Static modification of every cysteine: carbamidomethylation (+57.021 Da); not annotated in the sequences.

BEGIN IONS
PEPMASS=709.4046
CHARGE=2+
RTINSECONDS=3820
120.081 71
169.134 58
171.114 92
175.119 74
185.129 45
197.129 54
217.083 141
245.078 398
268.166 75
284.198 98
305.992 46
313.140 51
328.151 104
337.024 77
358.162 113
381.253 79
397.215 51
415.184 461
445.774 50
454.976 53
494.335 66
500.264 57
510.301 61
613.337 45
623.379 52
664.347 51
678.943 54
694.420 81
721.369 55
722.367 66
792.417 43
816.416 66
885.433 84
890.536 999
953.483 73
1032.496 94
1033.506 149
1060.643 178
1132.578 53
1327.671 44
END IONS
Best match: DEIGIPVALLSYK
Match probability: 0.99
Runners-up: none
Modifications: none; Elemental formula: C66H108N14O20; Calculated monoisotopic mass: 1416.7864 Da; Precursor mass error: +5.8 ppm; Share of listed intensity explained: 68%; Bonds covered: 7 of 12; Protein: Signal peptide peptidase-like 2B (SPPL2B, Q8TCT7); Location: 134-146; Neutral mass: 1416.795 Da
What each peak is:
m/z 169.13: internal PV-28
m/z 171.11: internal IG
m/z 185.13: internal AL
m/z 197.13: internal PV
m/z 217.08: a2
m/z 245.08: b2
m/z 268.17: internal GIP
m/z 284.20: internal IGI
m/z 358.16: b3
m/z 381.25: internal IGIP
m/z 397.22: y3
m/z 415.18: b4
m/z 445.77: y8^2
m/z 494.34: internal PVALL
m/z 623.38: y5
m/z 694.42: y6
m/z 890.54: y8
m/z 1060.64: y10

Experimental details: organism=Homo sapiens. Ions fragmented via HCD.